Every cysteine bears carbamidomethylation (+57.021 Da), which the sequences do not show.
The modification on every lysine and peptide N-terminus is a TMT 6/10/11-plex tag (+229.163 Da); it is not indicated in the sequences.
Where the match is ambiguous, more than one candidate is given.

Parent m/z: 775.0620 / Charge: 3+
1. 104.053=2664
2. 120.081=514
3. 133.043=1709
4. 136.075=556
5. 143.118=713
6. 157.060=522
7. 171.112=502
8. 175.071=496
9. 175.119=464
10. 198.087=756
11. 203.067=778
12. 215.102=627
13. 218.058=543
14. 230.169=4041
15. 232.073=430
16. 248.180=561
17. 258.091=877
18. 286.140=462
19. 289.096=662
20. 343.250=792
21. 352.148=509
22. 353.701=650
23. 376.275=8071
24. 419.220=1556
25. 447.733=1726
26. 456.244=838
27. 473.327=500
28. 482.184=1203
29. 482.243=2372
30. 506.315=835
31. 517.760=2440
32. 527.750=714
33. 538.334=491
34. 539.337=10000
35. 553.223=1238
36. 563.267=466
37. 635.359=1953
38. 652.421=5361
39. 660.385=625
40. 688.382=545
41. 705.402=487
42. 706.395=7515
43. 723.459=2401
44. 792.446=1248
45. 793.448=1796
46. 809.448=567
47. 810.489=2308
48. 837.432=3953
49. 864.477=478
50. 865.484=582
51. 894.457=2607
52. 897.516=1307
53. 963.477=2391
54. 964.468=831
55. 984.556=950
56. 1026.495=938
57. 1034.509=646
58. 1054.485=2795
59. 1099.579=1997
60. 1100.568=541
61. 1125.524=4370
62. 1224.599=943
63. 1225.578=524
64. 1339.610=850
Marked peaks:
m/z 376.275: y1 +K
m/z 539.337: y2 +Y
m/z 652.421: y3 +L
m/z 723.459: y4 +A
m/z 810.489: y5 +S
m/z 897.516: y6 +S
m/z 984.556: y7 +S
m/z 1099.579: y8 +D
m/z 343.250: b1 +L
m/z 506.315: b2 +Y
m/z 635.359: b3 +E
m/z 706.395: b4 +A
m/z 837.432: b5 +M
m/z 894.457: b6 +G
m/z 1054.485: b7 +C
m/z 1125.524: b8 +A
m/z 1224.599: b9 +V
m/z 1339.610: b10 +D
m/z 688.382: b4-H2O
m/z 1026.495: a7
m/z 143.118: int. AV-CO
m/z 157.060: int. SS-H2O
m/z 171.112: int. AV
m/z 175.071: int. SS
m/z 203.067: int. DS
m/z 215.102: int. VD
m/z 218.058: int. GC
m/z 232.073: int. CA
m/z 286.140: int. AVD
m/z 289.096: int. GCA
m/z 104.053: Imm-M
m/z 133.043: Imm-C(cam)
m/z 136.075: Imm-Y
m/z 230.169: whole tag
Leading candidate: LYEAMGCAVDSSSALYK 99%
Mods: only the fixed ones
Molecular formula: C96[13C]8H165N21[15N]2O32S2
Calculated mass: 2322.1642 Da
Share of listed intensity explained: 72%
Bonds covered: 16 of 16
Stretches of unproven order: none

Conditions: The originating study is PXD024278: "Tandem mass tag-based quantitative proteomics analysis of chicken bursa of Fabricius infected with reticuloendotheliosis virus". The material is from Gallus gallus. Conditions of this sample: strain: specific-pathogen-free chicken; material: bursa of Fabricius; fraction: 5. The protease used was trypsin. MS instrument: Q Exactive Plus | fragmentation: HCD.